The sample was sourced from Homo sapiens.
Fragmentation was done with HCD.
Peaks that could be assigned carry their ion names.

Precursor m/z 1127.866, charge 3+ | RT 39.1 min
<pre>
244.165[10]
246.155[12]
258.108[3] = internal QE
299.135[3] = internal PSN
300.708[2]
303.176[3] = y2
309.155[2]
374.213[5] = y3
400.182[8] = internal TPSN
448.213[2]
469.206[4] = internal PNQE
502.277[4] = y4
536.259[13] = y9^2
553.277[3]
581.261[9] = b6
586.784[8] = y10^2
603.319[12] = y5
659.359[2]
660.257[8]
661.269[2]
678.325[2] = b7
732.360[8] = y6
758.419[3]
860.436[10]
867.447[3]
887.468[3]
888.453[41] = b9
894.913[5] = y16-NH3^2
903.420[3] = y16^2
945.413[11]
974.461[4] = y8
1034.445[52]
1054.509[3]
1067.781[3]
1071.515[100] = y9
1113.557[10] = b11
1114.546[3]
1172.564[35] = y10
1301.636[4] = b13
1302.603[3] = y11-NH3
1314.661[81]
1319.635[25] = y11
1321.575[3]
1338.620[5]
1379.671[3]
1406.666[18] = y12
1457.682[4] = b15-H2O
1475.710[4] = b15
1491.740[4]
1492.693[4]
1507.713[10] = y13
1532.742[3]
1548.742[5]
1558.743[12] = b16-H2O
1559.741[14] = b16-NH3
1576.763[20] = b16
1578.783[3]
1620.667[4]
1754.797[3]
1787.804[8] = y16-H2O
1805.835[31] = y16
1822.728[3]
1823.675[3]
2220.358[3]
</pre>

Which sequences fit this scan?
SAAVDHPPLPQTSSSTPSNTSFTPNQETQAQR, secure

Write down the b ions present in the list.
b6, b7, b9, b11, b13, b15 and b16.

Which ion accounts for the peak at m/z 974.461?
m/z 974.461 is identified as y8, representing the last 8 residues (NQETQAQR), charge 1+.

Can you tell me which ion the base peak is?
m/z 1071.515 = y9; the last 9 residues (PNQETQAQR), charge 1+.